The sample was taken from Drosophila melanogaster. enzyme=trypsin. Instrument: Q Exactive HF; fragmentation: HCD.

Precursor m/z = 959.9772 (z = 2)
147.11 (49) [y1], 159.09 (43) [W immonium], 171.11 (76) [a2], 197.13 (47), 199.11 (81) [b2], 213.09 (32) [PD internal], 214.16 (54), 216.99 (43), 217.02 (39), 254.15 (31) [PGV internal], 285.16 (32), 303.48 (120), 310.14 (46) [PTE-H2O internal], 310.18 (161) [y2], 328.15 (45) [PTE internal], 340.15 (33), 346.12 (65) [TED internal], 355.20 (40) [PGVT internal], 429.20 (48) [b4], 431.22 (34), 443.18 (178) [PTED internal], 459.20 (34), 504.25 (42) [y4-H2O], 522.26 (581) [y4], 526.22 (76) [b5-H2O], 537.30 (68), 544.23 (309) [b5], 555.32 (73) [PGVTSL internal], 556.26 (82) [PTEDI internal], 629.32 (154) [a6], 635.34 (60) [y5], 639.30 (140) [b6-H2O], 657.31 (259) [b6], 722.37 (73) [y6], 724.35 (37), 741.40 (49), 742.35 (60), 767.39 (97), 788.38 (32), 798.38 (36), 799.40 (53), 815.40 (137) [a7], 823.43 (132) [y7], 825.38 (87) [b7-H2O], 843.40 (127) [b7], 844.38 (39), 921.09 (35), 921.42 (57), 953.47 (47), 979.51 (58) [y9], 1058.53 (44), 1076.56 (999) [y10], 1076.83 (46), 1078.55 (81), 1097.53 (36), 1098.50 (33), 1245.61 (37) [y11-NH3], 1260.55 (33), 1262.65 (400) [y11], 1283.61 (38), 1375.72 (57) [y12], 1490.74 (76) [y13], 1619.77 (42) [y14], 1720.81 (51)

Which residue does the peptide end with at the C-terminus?
That is lysine (K).

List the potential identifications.
TPTEDIWPGVTSLPDYK [very high, 99%]

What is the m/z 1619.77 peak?
m/z 1619.77 = y14; the last 14 residues (EDIWPGVTSLPDYK), charge 1+.